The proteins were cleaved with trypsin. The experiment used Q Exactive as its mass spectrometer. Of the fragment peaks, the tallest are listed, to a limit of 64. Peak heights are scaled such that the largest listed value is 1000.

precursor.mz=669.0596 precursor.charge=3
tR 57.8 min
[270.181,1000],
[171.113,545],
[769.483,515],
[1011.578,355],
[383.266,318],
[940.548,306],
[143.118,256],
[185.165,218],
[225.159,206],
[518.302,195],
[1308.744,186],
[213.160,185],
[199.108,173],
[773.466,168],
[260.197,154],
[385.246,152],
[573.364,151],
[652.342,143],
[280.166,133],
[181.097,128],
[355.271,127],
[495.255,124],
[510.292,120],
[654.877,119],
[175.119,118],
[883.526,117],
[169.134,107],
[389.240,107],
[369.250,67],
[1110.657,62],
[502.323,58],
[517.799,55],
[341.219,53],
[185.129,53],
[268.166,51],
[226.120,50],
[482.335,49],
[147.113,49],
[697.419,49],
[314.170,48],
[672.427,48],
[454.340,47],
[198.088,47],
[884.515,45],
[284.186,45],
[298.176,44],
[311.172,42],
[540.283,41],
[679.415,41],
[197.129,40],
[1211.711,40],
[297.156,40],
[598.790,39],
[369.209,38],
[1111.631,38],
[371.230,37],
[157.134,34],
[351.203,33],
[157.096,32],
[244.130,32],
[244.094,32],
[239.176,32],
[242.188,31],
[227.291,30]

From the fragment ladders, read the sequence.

The precursor's neutral mass is 2004.157 Da, given m/z 669.0596 and charge 3+.

y series, read from the C-terminus, starting from water plus a proton (19.018):
y1 147.113: +128.095 = K
y2 260.197: +113.084 = L/I
y3 389.240: +129.043 = E
y4 502.323: +113.083 = L/I
y5 573.364: +71.041 = A
y6 672.427: +99.063 = V
y7 769.483: +97.056 = P
y8 883.526: +114.043 = N
y9 940.548: +57.022 = G
y10 1011.578: +71.030 = A
y11 1110.657: +99.079 = V
y12 1211.711: +101.054 = T
y13 1308.744: +97.033 = P
The gap from the last y ion to the whole peptide (MH+) is 696.42, which corresponds to unidentified residues

b series read N-terminus first; origin at a proton (1.007):
b2 171.113: +170.106 = a gap consistent with A + V, or G + L/I
b3 270.181: +99.068 = V
b4 383.266: +113.085 = L/I
b5 482.335: +99.069 = V
b ion 697.419: +215.084 = a gap consistent with N + T, or Q + S

Partial sequence: [gap 170.106]VLV[gap 215.084]PTVAGNPVALELK. Leu and Ile weigh the same, so both are written L.

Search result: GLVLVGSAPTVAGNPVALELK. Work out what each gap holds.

- GL: calculated 170.106, observed 170.106
- GSA: calculated 215.091, observed 215.084
Total: 2004.162 Da calculated, 2004.157 Da from the precursor.

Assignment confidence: confident, 99%
Assignments: y1 at 147.113 | y2 at 260.197 | y3 at 389.240 | y4 at 502.323 | y5 at 573.364 | y6 at 672.427 | y7 at 769.483 | y7^2+ at 385.246 | y8 at 883.526 | y9 at 940.548 | y10 at 1011.578 | y11 at 1110.657 | y12 at 1211.711 | y13 at 1308.744 | y13^2+ at 654.877 | b2 at 171.113 | b3 at 270.181 | b4 at 383.266 | b5 at 482.335 | b8 at 697.419 | y3-H2O at 371.230 | b8-H2O at 679.415 | a2 at 143.118 | a3 at 242.188 | a4 at 355.271 | a5 at 454.340 | int. VG at 157.096 | int. AL-CO at 157.134 | int. PV-CO at 169.134 | int. PT-H2O at 181.097 | int. AL at 185.129 | int. LV-CO at 185.165 | int. PV at 197.129 | int. PT at 199.108 | int. LV at 213.160 | int. VGS-H2O at 226.120 | int. VGS at 244.130 | int. PVA at 268.166 | int. PTV-H2O at 280.166 | int. PTV at 298.176 | int. NPV at 311.172 | int. ALE at 314.170 | int. VLVG at 369.250 | int. PVALE at 510.292